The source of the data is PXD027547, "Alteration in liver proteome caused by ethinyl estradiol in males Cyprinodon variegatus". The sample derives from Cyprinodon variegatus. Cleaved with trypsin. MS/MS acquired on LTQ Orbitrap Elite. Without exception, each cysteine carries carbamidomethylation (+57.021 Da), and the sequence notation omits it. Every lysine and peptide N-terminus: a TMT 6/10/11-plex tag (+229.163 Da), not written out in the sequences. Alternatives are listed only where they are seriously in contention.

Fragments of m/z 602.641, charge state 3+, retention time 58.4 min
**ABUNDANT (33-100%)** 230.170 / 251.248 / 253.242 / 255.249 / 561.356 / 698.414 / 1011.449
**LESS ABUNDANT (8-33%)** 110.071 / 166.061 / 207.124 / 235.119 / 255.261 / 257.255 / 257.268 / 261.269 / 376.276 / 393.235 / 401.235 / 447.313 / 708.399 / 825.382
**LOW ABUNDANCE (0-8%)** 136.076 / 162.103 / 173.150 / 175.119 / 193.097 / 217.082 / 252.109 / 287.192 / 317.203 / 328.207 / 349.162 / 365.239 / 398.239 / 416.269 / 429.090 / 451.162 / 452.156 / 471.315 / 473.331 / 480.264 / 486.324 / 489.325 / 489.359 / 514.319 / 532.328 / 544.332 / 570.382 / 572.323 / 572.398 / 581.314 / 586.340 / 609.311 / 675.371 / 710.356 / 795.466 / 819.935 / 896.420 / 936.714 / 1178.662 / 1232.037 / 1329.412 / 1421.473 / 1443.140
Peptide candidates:
- YSETDADPHNAK - secure
Modifications: only the fixed ones
From protein: Stearoyl-CoA desaturase b (A0A3Q2D323)
Species: Cyprinodon variegatus
Order not shown by the fragments: none
Identified fragments: 110.071 (Imm-H); 136.076 (Imm-Y); 230.170 (tag ion); 349.162 (internal PHN); 365.239 (a1+); 376.276 (y1+); 393.235 (b1+); 398.239 (y5++); 447.313 (y2+); 480.264 (b2+); 544.332 (y3-NH3+); 561.356 (y3+); 581.314 (a3+); 609.311 (b3+); 698.414 (y4+); 710.356 (b4+); 795.466 (y5+); 825.382 (b5+); 896.420 (b6+); 1011.449 (b7+)